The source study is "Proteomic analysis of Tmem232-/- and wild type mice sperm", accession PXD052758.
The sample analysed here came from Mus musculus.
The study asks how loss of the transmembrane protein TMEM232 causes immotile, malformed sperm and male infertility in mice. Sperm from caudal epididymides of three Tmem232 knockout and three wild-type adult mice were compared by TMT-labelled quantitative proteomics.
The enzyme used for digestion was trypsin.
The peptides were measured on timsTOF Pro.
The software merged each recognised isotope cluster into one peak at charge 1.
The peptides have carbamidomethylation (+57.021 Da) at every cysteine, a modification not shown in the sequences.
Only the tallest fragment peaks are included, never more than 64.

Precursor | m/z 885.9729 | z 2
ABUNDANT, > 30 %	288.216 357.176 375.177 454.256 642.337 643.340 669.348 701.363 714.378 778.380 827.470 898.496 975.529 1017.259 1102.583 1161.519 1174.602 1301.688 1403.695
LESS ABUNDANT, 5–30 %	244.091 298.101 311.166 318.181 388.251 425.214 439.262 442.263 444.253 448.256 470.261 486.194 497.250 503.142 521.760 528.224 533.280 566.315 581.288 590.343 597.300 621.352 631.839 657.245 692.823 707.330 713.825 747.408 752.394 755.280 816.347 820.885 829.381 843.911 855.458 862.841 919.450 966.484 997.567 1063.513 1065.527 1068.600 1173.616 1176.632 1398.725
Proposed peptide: NELLQAQSPPELYLR
Chance of being right: 0.90
PTMs: none | Monoisotopic mass: 1769.9312 Da | Protein match: BAG family molecular chaperone regulator 5 (Bag5, Q8CI32) | Residues: 291-305 | Taxon: Mus musculus | Neutral mass: 1769.931 Da
Ions assigned: y7^2 444.253, y9 1102.583, y10 1173.616, y11 1301.688, b2 244.091, b3 357.176, b4 470.261, b6 669.348, y11-H2O^2 642.337, b5-NH3 581.288, a4 442.263